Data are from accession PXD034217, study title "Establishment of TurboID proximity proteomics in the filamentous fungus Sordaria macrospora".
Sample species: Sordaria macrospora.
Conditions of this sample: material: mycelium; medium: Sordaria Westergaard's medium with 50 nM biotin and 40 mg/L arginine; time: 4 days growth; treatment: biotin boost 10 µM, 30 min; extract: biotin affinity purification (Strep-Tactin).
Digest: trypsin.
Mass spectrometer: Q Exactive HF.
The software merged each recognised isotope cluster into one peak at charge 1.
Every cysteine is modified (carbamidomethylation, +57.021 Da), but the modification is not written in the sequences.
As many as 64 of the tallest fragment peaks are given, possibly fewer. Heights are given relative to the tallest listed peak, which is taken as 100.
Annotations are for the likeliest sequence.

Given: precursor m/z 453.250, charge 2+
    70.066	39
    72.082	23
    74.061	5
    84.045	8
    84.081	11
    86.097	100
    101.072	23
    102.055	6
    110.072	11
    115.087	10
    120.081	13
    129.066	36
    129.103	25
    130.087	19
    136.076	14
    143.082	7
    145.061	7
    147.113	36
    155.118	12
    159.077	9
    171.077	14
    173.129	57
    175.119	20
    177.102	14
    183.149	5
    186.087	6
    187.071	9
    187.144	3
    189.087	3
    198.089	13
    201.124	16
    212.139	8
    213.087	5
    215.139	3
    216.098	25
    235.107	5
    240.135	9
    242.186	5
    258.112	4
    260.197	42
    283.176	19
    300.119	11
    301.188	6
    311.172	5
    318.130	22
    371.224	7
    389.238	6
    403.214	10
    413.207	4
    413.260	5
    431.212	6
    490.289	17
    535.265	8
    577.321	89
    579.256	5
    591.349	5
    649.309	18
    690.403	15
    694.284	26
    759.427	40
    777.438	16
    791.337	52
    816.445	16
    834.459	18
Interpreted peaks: 74.06 imm T; 84.05 imm E-H2O; 84.08 imm K-NH3; 86.10 imm L/I; 101.07 a_2; 102.06 imm E; 129.07 b_2; 129.10 y_1-H2O; 130.09 y_1-NH3; 145.06 internal GS; 147.11 y_1; 171.08 internal ST-H2O; 173.13 internal SL-CO; 189.09 internal ST; 198.09 b_3-H2O; 201.12 internal SL; 216.10 b_3; 242.19 y_2-H2O; 260.20 y_2; 300.12 internal STE-H2O; 311.17 b_4-H2O; 318.13 internal STE; 389.24 y_3; 431.21 internal LSTE; 490.29 y_4; 577.32 y_5; 690.40 y_6; 759.43 y_7-H2O; 777.44 y_7; 816.45 y_8-H2O; 834.46 y_8
First choice: AGSLSTEIK, 0.99
Monoisotopic mass: 904.4866 Da
Intensity explained: 64%
Cleavages seen: 8 of 8
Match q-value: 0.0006
Observed mass: 904.485 Da